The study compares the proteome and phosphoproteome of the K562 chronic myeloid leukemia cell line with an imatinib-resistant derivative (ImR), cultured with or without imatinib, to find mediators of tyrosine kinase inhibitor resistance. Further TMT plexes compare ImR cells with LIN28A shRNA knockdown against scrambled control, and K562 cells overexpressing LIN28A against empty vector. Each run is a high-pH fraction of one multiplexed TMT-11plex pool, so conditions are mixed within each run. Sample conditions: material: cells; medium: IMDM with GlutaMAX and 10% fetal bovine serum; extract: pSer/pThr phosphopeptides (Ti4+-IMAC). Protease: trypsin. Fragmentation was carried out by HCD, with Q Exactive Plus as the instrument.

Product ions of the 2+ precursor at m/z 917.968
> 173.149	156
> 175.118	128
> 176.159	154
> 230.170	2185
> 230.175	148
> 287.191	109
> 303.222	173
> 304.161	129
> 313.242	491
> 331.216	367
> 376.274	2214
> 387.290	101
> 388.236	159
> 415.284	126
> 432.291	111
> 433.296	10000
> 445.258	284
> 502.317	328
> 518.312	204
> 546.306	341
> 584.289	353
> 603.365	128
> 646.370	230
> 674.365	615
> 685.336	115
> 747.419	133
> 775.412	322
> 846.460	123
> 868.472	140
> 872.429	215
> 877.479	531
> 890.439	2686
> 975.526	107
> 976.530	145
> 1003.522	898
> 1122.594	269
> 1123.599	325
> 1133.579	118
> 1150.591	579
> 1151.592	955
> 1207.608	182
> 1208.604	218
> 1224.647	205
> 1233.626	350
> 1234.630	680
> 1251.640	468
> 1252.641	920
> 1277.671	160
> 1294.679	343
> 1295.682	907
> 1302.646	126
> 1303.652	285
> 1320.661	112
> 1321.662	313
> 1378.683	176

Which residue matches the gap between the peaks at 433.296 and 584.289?
For a gap of 150.993, the match is cysteine (C) with trioxidation, with residue mass 150.994.

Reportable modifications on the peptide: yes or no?
Yes, list a TMT 6/10/11-plex tag on the N-terminus, trioxidation on C11 and a TMT 6/10/11-plex tag on K13.

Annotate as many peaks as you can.
230.170 [intact tag], 303.222 [a1], 331.216 [b1], 376.274 [y1], 388.236 [b2], 415.284 [y2-H2O], 433.296 [y2], 445.258 [b3], 518.312 [a4], 546.306 [b4], 584.289 [y3], 646.370 [a5], 674.365 [b5], 685.336 [y4], 747.419 [a6], 775.412 [b6], 872.429 [b7-H2O], 890.439 [b7], 975.526 [a8], 1003.522 [b8], 1122.594 [a9], 1123.599 [a9 isotope], 1150.591 [b9], 1233.626 [b10-H2O], 1251.640 [b10]

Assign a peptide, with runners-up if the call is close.
(+229.16)-TGGTQTDLFTC(+47.98)GK(+229.16)
Certainty: 90%

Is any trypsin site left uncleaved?
No site was missed.

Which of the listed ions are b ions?
b1, b2, b3, b4, b5, b6, b7, b8, b9 and b10.

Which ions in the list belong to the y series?
y1, y2, y3 and y4.